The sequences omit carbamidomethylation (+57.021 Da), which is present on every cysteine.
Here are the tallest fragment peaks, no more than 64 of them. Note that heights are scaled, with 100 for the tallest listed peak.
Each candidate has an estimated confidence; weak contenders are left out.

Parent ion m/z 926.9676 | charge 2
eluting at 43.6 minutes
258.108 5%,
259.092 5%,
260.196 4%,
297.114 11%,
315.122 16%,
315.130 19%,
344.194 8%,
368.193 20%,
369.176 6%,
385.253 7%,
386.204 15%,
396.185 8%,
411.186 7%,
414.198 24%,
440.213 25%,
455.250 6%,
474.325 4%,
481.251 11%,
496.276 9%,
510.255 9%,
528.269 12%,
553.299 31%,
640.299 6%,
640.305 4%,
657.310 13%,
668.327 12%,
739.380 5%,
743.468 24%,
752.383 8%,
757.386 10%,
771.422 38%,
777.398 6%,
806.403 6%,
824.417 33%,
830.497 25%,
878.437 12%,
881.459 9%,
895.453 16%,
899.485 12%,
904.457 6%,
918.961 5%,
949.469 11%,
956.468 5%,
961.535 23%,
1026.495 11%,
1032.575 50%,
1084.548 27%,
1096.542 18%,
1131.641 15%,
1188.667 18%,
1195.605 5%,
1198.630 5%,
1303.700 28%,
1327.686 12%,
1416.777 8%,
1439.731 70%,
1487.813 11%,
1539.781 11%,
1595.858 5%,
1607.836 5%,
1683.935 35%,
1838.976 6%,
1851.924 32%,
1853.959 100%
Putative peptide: EQGVPFVFATGYGDLPR [near certain]
Modified residues: none | Elemental formula: C86H125N21O25 | Calculated mass: 1851.9155 Da | Mass error: +2.8 ppm | Intensity explained: 22% | Source protein: Response regulator receiver domain protein (CCNA_00666, A0A0H3C5Z8) | Residues: 73-89 | Species: Caulobacter vibrioides
Ion assignments:
258.108 5% = b2,
259.092 5% = ?,
260.196 4% = ?,
297.114 11% = ?,
315.122 16% = ?,
315.130 19% = b3,
344.194 8% = VPF internal,
368.193 20% = ?,
369.176 6% = ?,
385.253 7% = y3,
386.204 15% = a4,
396.185 8% = b4-H2O,
411.186 7% = ?,
414.198 24% = b4,
440.213 25% = ?,
455.250 6% = ?,
474.325 4% = ?,
481.251 11% = ?,
496.276 9% = ?,
510.255 9% = ?,
528.269 12% = ?,
553.299 31% = ?,
640.299 6% = ?,
640.305 4% = b6-H2O,
657.310 13% = ?,
668.327 12% = ?,
739.380 5% = b7-H2O,
743.468 24% = ?,
752.383 8% = ?,
757.386 10% = b7,
771.422 38% = ?,
777.398 6% = ?,
806.403 6% = ?,
824.417 33% = ?,
830.497 25% = ?,
878.437 12% = y8,
881.459 9% = ?,
895.453 16% = ?,
899.485 12% = ?,
904.457 6% = b8,
918.961 5% = ?,
949.469 11% = y9,
956.468 5% = ?,
961.535 23% = ?,
1026.495 11% = ?,
1032.575 50% = ?,
1084.548 27% = ?,
1096.542 18% = y10,
1131.641 15% = ?,
1188.667 18% = ?,
1195.605 5% = y11,
1198.630 5% = ?,
1303.700 28% = ?,
1327.686 12% = ?,
1416.777 8% = ?,
1439.731 70% = y13,
1487.813 11% = ?,
1539.781 11% = ?,
1595.858 5% = ?,
1607.836 5% = ?,
1683.935 35% = ?,
1838.976 6% = ?,
1851.924 32% = ?,
1853.959 100% = ?

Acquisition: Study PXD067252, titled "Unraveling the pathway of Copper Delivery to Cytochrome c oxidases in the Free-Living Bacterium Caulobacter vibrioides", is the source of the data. The sample analysed here came from Caulobacter vibrioides NA1000. Proteolysis: trypsin. Data were collected on timsTOF Pro.